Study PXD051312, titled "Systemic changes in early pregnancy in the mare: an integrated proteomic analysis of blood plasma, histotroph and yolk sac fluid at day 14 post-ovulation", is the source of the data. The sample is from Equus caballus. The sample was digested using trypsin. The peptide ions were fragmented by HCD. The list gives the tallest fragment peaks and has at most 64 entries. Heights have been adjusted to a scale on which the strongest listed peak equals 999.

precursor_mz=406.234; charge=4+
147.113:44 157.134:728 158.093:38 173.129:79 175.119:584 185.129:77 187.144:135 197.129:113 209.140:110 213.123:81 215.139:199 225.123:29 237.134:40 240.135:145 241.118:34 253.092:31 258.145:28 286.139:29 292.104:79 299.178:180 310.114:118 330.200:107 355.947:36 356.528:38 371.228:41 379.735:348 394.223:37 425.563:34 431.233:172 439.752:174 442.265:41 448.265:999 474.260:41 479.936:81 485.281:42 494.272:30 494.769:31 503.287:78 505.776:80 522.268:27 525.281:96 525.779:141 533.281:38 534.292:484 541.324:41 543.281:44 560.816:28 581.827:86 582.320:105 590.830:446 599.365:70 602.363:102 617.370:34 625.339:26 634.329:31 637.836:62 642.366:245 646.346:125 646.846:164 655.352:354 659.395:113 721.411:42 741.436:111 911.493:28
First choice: AIKELGDHVTNLRR
Chance of being right: 0.99
Could also be: none
Modifications: none
Molecular formula: C69H120N24O21
Intensity explained: 79%
Bond coverage: 10 of 13
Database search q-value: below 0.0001
Annotated peaks:
- 157.134: a2
- 158.093: y1-NH3
- 175.119: y1
- 185.129: b2
- 209.140: int HV-CO
- 213.123: b4-NH3++
- 237.134: int HV
- 240.135: int KE-H2O
- 253.092: int DH
- 258.145: int KE
- 286.139: int LGD
- 299.178: y7+++
- 310.114: int GDH
- 330.200: y5++
- 356.528: y9+++
- 371.228: int IKE
- 379.735: y6++
- 394.223: y10+++
- 431.233: b12+++
- 439.752: y7-NH3++
- 442.265: b4
- 448.265: y7++
- 479.936: y12+++
- 485.281: int TNLR
- 505.776: y8++
- 525.281: y9-H2O++
- 525.779: y9-NH3++
- 534.292: y9++
- 541.324: y4-NH3
- 581.827: y10-H2O++
- 582.320: y10-NH3++
- 590.830: y10++
- 637.836: b12-NH3++
- 642.366: y5-NH3
- 655.352: y11++
- 659.395: y5
- 741.436: y6-NH3